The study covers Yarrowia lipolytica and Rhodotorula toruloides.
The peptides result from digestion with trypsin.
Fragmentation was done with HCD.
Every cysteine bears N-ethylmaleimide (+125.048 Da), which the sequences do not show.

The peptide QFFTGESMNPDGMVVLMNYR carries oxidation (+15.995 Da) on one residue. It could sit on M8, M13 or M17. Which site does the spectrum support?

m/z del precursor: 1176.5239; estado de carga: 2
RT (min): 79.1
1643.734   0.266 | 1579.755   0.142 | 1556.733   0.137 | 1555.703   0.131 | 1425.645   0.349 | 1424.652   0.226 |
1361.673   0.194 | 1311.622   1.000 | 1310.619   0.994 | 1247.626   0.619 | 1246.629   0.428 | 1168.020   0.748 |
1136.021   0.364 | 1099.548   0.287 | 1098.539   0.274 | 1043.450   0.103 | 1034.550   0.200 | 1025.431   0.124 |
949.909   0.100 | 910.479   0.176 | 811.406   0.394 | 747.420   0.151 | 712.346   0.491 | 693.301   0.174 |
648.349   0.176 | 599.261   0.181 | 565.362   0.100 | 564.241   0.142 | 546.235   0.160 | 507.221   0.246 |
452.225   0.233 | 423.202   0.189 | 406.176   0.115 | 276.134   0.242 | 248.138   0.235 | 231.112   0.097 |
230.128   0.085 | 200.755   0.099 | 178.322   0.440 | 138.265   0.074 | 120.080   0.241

M17, not M13, is consistent with y4 at 599.261, y5 at 712.346 and y6 at 811.406. The signal assigned to y5 at 712.346, y6 at 811.406 and y11 at 1310.619 is compatible with M17 and not with M8. The modification is located at M17, i.e. QFFTGESMNPDGMVVLM[Oxidation]NYR.

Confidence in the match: 0.99
Fragment ions: imm. F (120.080); a2 (248.138); b2 (276.134); b3-NH3 (406.176); b3 (423.202); y3 (452.225); b4-NH3 (507.221); b5-NH3 (564.241); y4 (599.261); y5-CH4SO (648.349); y5 (712.346); y6 (811.406); y7 (910.479); y9 (1098.539); y9 13C (1099.548); p-NH3++ (1168.020); y11-CH4SO (1246.629); y11-CH4SO 13C (1247.626); y11 (1310.619); y11 13C (1311.622); y12 (1424.652); y12 13C (1425.645); y13 (1555.703)